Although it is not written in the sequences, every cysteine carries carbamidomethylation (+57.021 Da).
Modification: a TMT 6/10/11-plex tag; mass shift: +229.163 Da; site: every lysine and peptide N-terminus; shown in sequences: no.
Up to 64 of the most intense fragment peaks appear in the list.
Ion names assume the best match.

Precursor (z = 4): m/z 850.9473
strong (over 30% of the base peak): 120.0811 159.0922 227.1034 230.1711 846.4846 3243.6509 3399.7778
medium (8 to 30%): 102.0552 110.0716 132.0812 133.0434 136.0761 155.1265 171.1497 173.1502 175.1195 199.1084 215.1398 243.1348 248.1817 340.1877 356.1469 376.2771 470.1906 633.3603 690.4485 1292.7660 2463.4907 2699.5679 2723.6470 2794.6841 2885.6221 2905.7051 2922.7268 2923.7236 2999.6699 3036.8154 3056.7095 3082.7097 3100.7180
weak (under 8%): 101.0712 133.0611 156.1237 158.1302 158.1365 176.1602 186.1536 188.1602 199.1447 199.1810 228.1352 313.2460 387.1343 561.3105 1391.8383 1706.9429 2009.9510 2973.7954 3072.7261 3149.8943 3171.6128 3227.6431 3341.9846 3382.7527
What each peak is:
| m/z | ion |
|---|---|
| 376.2771 | y1 +K |
| 633.3603 | y3 +PC |
| 846.4846 | y5 +GR |
| 2009.9510 | y15 |
| 561.3105 | b3 +TTE |
| 1292.7660 | b7 |
| 1391.8383 | b8 +V |
| 1706.9429 | b11 +GEE |
| 101.0712 | immonium Q |
| 102.0552 | immonium E |
| 120.0811 | immonium F |
| 133.0434 | immonium C(cam) |
| 230.1711 | whole tag |
Likeliest peptide: TTEINFKVGEEFEEQTVDGRPCK (confidence 0.90)
Modifications: only the fixed ones; Bond coverage: 7 of 22; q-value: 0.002; From protein: Cellular retinoic acid-binding protein 2 (CRABP2, P29373); Location: 61-83; Protein's organism: Homo sapiens; Observed mass: 3399.760 Da; Residues whose order the peaks leave open: T1-E3, I4-K7, G9-E11, F12-D18, G19-R20, P21-C22

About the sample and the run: Sample from Homo sapiens. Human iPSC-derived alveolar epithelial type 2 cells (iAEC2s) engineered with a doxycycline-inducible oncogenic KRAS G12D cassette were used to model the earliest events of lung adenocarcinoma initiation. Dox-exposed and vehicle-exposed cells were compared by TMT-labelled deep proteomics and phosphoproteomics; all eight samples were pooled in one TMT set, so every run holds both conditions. Sample details: strain: iPSC line with NKX2-1 GFP and SFTPC tdTomato reporters; material: iPSC-derived alveolar epithelial type 2 cells; genotype: doxycycline-inducible KRAS G12D in AAVS1; extract: whole proteome; tmt mix: doxycycline vs vehicle. The enzyme used for digestion was trypsin. Acquisition instrument: Q Exactive HF-X. Where isotope peaks gave a fragment's charge, it was converted to its singly charged m/z.